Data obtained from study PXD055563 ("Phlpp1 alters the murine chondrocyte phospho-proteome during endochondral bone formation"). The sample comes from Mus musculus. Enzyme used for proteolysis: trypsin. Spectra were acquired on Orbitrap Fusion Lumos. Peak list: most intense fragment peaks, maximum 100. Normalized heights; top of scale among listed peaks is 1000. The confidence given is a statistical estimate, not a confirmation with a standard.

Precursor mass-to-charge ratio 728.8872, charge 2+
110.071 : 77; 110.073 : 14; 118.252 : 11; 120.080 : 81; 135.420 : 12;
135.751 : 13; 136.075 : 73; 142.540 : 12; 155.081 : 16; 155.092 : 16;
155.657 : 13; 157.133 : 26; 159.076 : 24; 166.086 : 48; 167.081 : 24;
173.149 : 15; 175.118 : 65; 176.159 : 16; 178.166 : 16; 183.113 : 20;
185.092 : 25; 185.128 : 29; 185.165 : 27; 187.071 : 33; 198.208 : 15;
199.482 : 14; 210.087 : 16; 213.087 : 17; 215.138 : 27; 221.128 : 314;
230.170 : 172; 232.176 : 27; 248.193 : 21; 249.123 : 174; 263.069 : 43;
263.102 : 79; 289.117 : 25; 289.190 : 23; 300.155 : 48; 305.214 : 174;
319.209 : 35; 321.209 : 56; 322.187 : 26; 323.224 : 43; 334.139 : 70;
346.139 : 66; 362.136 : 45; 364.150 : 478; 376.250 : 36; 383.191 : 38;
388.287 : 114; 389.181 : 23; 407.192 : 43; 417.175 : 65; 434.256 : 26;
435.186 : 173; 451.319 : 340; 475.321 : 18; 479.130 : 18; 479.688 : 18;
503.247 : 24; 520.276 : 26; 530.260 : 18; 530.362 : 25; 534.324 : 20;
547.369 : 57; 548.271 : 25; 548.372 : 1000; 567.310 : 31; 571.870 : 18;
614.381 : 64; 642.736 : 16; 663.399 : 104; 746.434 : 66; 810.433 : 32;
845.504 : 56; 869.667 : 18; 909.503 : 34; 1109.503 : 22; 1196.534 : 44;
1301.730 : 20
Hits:
#1 TFDAIVM(ox)DPK(tmtpro) (confidence 99%)
Modifications: oxidation on M7 and a TMTpro tag on K10
Chemical formula: C59[13C]7H106N12[15N]2O20S
Theoretical neutral mass: 1455.7604 Da
Precursor mass error: -0.4 ppm
Bond coverage: 8 of 9
From protein: Protein disulfide-isomerase A4 (Pdia4, P08003)
Location: 527-536
Taxon: Mus musculus
Neutral mass: 1455.760 Da
Residues whose order the peaks leave open: T1-F2
Interpreted peaks: 120.080 imm. F, 157.133 internal AI-CO, 159.076 internal DA-CO, 185.092 internal DP-CO, 185.128 internal AI, 187.071 internal DA, 213.087 internal DP, 221.128 a2, 249.123 b2, 263.069 internal M(ox)D, 263.102 internal FD, 300.155 internal DAI, 305.214 whole tag, 334.139 internal FDA, 346.139 b3-H2O, 362.136 internal VM(ox)D, 364.150 b3, 407.192 a4, 417.175 b4-H2O, 435.186 b4, 451.319 y1, 520.276 a5, 530.260 b5-H2O, 530.362 y2-H2O, 548.271 b5, 548.372 y2, 663.399 y3, 746.434 y4-CH4SO, 810.433 y4, 845.504 y5-CH4SO, 909.503 y5